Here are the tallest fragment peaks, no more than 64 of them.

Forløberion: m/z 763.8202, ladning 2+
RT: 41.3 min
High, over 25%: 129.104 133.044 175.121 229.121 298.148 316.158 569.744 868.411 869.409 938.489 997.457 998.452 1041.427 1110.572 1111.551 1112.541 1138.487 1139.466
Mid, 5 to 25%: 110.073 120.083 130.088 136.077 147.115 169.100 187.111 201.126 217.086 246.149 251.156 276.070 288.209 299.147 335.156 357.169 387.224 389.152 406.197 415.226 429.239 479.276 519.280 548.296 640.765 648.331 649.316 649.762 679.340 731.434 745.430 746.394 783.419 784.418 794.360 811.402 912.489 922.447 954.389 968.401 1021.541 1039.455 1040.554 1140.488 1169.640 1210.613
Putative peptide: LDC(cam)PSC(cam)DMMELR - very strong
Monoisotopic mass: 1525.6033 Da
Explained intensity: 31%
Bond coverage: 9 of 11
Measured neutral mass: 1525.626 Da
Termini: one end was not made by the enzyme
Order taken from the database: L1-D2, M9-E10
Annotation: imm C(cam) 133.044, y1 175.121, a2 201.126, b2 229.121, y2 288.209, b3 389.152, y4 548.296, y9²⁺ 569.744, y10-H2O²⁺ 640.765, y10²⁺ 649.762, y5 679.340, y6 794.360, y7 954.389, y8 1041.427, y9 1138.487

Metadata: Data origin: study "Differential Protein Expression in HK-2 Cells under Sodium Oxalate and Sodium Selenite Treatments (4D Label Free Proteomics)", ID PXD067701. Taxonomy: Homo sapiens. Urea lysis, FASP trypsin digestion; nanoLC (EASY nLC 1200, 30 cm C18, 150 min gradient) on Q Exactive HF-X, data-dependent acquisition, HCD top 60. Sample conditions: strain: HK-2; material: cells. Protein cleavage by trypsin. Fragmentation type: HCD.